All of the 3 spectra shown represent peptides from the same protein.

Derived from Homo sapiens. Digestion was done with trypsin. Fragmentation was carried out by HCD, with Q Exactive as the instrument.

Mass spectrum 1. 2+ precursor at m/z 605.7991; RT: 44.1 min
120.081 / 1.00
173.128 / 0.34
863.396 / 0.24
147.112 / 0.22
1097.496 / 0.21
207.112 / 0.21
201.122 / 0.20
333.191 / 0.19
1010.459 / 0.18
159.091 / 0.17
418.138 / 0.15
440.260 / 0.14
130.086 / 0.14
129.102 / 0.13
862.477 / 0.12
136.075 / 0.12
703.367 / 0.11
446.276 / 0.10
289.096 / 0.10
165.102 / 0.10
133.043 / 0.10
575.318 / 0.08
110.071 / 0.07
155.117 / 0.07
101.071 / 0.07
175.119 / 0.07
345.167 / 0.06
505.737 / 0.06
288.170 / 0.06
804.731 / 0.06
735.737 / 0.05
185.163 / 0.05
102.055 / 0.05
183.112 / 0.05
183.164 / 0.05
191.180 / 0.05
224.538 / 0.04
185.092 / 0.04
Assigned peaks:
- 147.112: y1 +K
- 333.191: y2 +W
- 446.276: y3 +L
- 575.318: y4 +E
- 703.367: y5 +Q
- 863.396: y6 +C[+57.0215]
- 1010.459: y7 +F
- 505.737: y7(2+)
- 1097.496: y8 +S
- 201.122: b2 +LS
- 129.102: y1-H2O
- 130.086: y1-NH3
- 183.112: b2-H2O
- 173.128: a2
- 289.096: int(C[+57.0215]Q)
- 418.138: int(C[+57.0215]QE)
- 101.071: immonium Q
- 102.055: immonium E
- 120.081: immonium F
- 133.043: immonium C(cam)
- 159.091: immonium W
First choice: LSFC[+57.0215]QELWK
Reliability: firm, 99%
Also possible: none close

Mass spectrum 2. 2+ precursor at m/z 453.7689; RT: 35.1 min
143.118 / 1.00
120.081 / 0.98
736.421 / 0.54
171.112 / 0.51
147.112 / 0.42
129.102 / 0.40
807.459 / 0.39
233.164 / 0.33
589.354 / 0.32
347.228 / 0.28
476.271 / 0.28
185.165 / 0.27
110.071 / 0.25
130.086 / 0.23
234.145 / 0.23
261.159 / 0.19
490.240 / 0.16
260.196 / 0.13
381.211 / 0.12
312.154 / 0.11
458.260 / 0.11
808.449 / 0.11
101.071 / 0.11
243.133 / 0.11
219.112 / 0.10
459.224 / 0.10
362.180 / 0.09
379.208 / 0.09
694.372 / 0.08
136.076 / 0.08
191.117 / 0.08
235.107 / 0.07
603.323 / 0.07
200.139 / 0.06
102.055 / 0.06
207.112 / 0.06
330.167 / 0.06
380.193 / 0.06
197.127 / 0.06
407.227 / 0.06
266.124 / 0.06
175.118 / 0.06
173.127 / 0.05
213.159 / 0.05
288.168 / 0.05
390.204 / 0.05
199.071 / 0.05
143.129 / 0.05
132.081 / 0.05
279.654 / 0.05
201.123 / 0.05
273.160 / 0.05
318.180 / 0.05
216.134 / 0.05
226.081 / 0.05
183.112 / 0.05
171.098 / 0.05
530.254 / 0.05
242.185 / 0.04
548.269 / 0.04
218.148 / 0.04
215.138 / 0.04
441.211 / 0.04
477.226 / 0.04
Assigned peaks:
- 147.112: y1 +K
- 260.196: y2 +L
- 347.228: y3 +S
- 476.271: y4 +E
- 589.354: y5 +I
- 736.421: y6 +F
- 807.459: y7 +A
- 171.112: b2 +VA
- 318.180: b3 +F
- 129.102: y1-H2O
- 130.086: y1-NH3
- 242.185: y2-H2O
- 458.260: y4-H2O
- 143.118: a2
- 173.127: int(SL-CO)
- 183.112: int(SL-H2O)
- 191.117: int(AF-CO)
- 201.123: int(SL)
- 215.138: int(IE-CO)
- 219.112: int(AF)
- 233.164: int(FI-CO)
- 243.133: int(IE)
- 261.159: int(FI)
- 312.154: int(IES-H2O)
- 330.167: int(IES)
- 390.204: int(FIE)
- 102.055: immonium E
- 120.081: immonium F
First choice: VAFIESLK
Reliability: firm, 99%
Also possible: none close

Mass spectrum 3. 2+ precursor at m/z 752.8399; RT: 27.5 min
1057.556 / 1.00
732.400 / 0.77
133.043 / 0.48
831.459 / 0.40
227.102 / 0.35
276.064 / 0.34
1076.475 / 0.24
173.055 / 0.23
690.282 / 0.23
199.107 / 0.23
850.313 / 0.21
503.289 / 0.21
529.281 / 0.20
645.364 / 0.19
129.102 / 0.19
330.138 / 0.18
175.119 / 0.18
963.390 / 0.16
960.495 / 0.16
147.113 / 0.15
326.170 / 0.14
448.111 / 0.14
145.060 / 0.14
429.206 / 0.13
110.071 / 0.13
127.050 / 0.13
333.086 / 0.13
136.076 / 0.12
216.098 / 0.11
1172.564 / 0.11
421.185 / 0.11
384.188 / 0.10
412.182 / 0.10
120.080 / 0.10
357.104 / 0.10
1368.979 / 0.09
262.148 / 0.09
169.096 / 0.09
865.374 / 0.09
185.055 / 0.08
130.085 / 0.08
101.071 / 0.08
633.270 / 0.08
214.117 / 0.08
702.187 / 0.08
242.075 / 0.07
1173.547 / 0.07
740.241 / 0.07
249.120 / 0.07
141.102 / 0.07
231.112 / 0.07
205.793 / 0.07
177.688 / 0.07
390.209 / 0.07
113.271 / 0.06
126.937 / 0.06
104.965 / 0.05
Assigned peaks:
- 175.119: y1 +R
- 262.148: y2 +S
- 390.209: y3 +Q
- 503.289: y4 +L
- 645.364: y6 +AA
- 732.400: y7 +S
- 831.459: y8 +V
- 960.495: y9 +E
- 1057.556: y10 +P
- 529.281: y10(2+)
- 1172.564: y11 +D
- 173.055: b2 +GD
- 333.086: b3 +C[+57.0215]
- 448.111: b4 +D
- 145.060: a2
- 199.107: int(PE-CO)
- 216.098: int(QS)
- 227.102: int(PE)
- 276.064: int(DC[+57.0215])
- 326.170: int(PEV)
- 101.071: immonium Q
- 133.043: immonium C(cam)
First choice: GDC[+57.0215]DPEVSAALQSR
Reliability: firm, 99%
Also possible: none close

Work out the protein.
Fanconi anemia group A protein (FANCA, O15360).

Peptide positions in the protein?
LSFCQELWK (164-172), VAFIESLK (601-608), GDCDPEVSAALQSR (1426-1439).

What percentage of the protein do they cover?
2% coverage, from 31 of 1455 residues.